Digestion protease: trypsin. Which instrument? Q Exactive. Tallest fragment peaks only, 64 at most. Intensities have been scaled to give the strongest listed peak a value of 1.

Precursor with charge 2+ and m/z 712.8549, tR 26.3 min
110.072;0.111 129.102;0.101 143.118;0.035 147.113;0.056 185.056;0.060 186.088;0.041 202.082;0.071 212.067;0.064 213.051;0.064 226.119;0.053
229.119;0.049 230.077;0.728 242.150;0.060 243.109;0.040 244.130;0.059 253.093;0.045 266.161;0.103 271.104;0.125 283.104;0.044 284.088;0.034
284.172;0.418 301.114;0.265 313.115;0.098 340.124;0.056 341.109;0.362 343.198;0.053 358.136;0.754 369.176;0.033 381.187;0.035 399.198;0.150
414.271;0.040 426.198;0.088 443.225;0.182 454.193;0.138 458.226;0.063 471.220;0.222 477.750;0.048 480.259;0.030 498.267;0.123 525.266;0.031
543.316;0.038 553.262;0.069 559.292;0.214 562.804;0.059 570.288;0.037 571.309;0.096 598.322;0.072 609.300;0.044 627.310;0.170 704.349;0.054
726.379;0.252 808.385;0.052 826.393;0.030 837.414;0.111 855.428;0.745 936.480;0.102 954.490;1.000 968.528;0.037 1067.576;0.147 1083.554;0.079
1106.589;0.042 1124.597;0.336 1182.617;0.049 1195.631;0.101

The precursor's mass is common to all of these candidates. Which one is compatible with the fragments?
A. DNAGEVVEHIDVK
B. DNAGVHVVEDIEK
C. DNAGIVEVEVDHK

C fits best. The matched b and y ions number 9 for A, 10 for B and 19 for C.

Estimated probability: 99%
Assignments:
954.490: y8
358.136: b4
855.428: y7
230.077: b2
284.172: y2
341.109: b4-NH3
1124.597: y10
301.114: b3
726.379: y6
471.220: b5
443.225: a5
627.310: y5
399.198: y3
1067.576: y9
454.193: b5-NH3
498.267: y4
837.414: y7-H2O
110.072: immonium H
266.161: y2-H2O
936.480: y8-H2O
1195.631: y11
129.102: y1-H2O
598.322: y11^2
202.082: a2
553.262: b6-NH3
213.051: b2-NH3
212.067: b2-H2O
242.150: internal AGI
562.804: y10^2
147.113: y1
340.124: b4-H2O
704.349: precursor-NH3^2
229.119: internal VE
477.750: y8^2
253.093: internal DH
283.104: b3-H2O
609.300: y5-H2O
1106.589: y10-H2O
186.088: internal NA
243.109: internal NAG
570.288: b6
381.187: y3-H2O
284.088: b3-NH3
480.259: y4-H2O